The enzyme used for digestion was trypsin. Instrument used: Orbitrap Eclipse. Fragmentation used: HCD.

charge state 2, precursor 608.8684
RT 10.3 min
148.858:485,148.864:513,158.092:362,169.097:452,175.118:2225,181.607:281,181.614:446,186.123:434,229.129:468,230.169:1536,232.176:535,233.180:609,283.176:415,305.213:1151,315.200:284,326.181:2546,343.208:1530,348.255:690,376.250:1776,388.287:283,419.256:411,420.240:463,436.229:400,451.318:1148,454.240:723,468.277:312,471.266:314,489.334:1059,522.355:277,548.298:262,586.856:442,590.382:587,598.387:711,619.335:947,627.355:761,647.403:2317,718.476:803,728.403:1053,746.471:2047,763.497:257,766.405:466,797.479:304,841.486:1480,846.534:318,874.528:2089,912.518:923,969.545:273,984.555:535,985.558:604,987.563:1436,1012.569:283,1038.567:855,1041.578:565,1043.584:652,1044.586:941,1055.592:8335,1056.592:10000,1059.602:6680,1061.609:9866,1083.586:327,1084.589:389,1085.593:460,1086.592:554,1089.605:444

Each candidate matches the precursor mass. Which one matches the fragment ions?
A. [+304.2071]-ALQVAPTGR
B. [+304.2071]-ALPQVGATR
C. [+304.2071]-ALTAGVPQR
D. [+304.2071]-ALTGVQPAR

D, which is [+304.2071]-ALTGVQPAR. Matched b and y ions per candidate: 5 for A, 5 for B, 7 for C and 12 for D.

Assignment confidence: 99%
Peak assignments: 158.09 -> y1-NH3; 175.12 -> y1; 229.13 -> y2-NH3; 305.21 -> cleaved tag; 326.18 -> y3-NH3; 343.21 -> y3; 348.26 -> a1; 376.25 -> b1; 454.24 -> y4-NH3; 471.27 -> y4; 489.33 -> b2; 590.38 -> b3; 627.36 -> y6; 647.40 -> b4; 718.48 -> a5; 728.40 -> y7; 746.47 -> b5; 841.49 -> y8; 846.53 -> a6; 874.53 -> b6